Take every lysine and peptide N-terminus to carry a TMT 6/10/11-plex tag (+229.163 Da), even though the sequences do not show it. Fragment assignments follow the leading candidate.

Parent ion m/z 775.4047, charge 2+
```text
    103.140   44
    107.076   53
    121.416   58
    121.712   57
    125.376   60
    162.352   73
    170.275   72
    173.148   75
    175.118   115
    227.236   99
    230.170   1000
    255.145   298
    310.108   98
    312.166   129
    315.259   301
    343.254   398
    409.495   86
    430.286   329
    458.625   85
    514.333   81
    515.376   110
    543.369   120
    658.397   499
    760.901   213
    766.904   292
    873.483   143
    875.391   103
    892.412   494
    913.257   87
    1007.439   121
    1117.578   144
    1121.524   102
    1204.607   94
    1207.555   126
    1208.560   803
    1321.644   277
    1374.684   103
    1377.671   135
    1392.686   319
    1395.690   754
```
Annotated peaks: y1 (175.118) | y9 (892.412) | y10 (1007.439) | y12 (1207.555) | b1 (343.254) | b2 (430.286) | b3 (543.369) | b4 (658.397) | b6 (873.483) | y2-NH3 (255.145) | y3-NH3 (312.166) | y9-NH3 (875.391) | a1 (315.259) | a3 (515.376) | whole tag (230.170)
Proposed peptide: LSIDSQSSSSGPR, probability 99%
Modifications: only the fixed ones
Elemental formula: C60[13C]4H109N18[15N]O25
Calculated mass: 1548.7947 Da
Explained intensity: 50%
Bond coverage: 6 of 12
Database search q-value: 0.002
Protein match: Paired box protein Pax-8 (PAX8, P47240)
Residues: 209-221
Protein's organism: Canis lupus

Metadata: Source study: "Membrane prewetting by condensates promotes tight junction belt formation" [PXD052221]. Material from Canis lupus familiaris was analysed. Sample conditions: strain: MDCK-II. The sample was digested using trypsin. The instrument used was Orbitrap Fusion Lumos.